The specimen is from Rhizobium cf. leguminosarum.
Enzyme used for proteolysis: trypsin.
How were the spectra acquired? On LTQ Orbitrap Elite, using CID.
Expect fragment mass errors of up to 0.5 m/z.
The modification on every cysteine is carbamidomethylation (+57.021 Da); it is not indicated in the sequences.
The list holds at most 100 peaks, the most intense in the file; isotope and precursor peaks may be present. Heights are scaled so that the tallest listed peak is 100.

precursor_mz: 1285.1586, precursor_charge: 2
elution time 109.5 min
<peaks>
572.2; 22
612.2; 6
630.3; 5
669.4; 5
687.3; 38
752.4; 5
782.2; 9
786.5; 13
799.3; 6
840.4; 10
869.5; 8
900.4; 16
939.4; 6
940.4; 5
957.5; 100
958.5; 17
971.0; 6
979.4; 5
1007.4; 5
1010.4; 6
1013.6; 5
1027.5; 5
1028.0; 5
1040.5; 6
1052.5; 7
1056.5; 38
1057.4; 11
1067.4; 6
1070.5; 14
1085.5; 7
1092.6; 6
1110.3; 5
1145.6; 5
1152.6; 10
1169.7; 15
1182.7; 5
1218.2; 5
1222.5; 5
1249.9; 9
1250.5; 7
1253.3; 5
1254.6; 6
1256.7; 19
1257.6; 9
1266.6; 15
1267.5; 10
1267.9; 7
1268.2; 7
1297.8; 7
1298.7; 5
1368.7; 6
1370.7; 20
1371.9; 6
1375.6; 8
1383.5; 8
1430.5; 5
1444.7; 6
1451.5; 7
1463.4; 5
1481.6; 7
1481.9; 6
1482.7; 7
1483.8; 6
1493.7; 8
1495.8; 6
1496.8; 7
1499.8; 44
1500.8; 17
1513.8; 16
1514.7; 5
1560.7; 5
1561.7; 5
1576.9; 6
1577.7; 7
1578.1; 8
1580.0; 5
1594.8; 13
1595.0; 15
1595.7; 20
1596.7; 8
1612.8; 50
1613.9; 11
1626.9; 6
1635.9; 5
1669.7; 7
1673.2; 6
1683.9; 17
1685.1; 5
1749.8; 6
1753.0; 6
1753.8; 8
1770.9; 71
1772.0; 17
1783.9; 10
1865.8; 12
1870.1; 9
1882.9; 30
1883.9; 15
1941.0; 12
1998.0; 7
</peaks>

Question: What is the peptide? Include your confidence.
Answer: TENVANAVSAIENSLVGNVNGLVER [99%]

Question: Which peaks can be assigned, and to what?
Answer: {"687.3": "y6", "786.5": "y7", "900.4": "y8", "957.5": "y9", "1056.5": "y10", "1169.7": "y11", "1256.7": "y12", "1370.7": "y13", "1499.8": "y14", "1612.8": "y15", "1683.9": "y16", "1770.9": "y17", "1870.1": "y18", "1941.0": "y19", "971.0": "y19++", "1028.0": "y20++", "799.3": "b8", "1070.5": "b11", "1513.8": "b15", "1669.7": "b17", "1783.9": "b18", "1882.9": "b19", "669.4": "y6-H2O", "1152.6": "y11-NH3", "1753.0": "y17-H2O", "1753.8": "y17-NH3", "612.2": "b6-NH3", "782.2": "b8-NH3", "869.5": "b9-NH3", "1052.5": "b11-H2O", "1495.8": "b15-H2O", "1496.8": "b15-NH3", "1594.8": "b16-H2O", "1595.7": "b16-NH3 or y15-NH3", "958.5": "y9 iso1", "1057.4": "y10 iso1", "1257.6": "y12 iso1", "1500.8": "y14 iso1", "1514.7": "b15 iso1", "1613.9": "y15 iso1", "1685.1": "y16 iso1", "1772.0": "y17 iso1", "1883.9": "b19 iso1"}

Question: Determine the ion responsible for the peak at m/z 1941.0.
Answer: What appears at m/z 1941.0 is y19, namely the last 19 residues (AVSAIENSLVGNVNGLVER), charge 1+.

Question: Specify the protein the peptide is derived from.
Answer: Apolipoprotein A1/A4/E domain-containing protein (A4A59_27465, A0A154IEI9, Rhizobium leguminosarum), residues 1783 to 1807; the same sequence is also encoded elsewhere (other genes: 12).

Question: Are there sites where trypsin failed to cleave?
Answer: No missed cleavages.

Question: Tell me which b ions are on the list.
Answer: b8, b11, b15, b17, b18 and b19.